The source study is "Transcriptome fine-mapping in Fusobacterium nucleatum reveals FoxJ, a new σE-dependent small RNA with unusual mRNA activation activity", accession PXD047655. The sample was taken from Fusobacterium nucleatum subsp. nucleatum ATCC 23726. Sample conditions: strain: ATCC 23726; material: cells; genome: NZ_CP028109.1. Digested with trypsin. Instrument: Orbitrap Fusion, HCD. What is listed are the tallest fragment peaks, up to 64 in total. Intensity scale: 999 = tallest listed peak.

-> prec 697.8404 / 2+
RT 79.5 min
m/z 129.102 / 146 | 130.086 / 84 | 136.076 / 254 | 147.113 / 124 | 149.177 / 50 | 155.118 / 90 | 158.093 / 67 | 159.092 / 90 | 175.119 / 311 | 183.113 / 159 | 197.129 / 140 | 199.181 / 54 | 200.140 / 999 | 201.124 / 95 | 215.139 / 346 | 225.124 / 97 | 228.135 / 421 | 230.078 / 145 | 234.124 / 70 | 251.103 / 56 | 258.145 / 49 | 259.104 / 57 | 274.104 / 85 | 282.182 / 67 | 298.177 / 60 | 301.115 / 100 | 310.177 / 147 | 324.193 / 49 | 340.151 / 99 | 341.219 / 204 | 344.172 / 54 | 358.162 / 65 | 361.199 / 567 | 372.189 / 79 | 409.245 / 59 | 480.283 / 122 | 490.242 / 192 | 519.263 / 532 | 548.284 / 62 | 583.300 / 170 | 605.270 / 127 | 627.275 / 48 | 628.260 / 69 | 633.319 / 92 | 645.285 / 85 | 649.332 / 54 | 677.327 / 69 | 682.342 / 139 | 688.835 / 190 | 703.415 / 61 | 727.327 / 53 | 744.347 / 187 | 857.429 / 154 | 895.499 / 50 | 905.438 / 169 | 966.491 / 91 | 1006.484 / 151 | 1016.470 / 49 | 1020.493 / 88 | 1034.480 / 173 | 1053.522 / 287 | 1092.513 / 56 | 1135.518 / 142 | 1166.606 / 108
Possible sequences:
- ELDYLRDEWR - almost certain
Modified residues: none
Intensity explained: 46%
Backbone bonds with an ion: 6 of 9
Observed mass: 1393.666 Da
Stretches of unproven order: L2-D3, Y4-R6
Explained peaks: y2 (361.199); y7(2+) (519.263); a2 (215.139); y1 (175.119); immonium Y (136.076); y3 (490.242); prec-H2O(2+) (688.835); y5-NH3 (744.347); b8 (1034.480); b7 (905.438); y6-NH3 (857.429); a8 (1006.484); y8-NH3 (1135.518); y4 (605.270); b3-H2O (340.151); b2-H2O (225.124); y9(2+) (633.319); immonium W (159.092); y7-NH3 (1020.493); y1-NH3 (158.093); b3 (358.162); DYLR internal (548.284); y2-NH3 (344.172); b8-H2O (1016.470)
Probable co-eluting peptide: NLISGNISDAVYK (2+, m/z 697.37): y1 (147.113); b2 (228.135); y2 (310.177); b3 (341.219); y3 (409.245); y4 (480.283); y6 (682.342); y9 (966.491); y10 (1053.522); y11 (1166.606)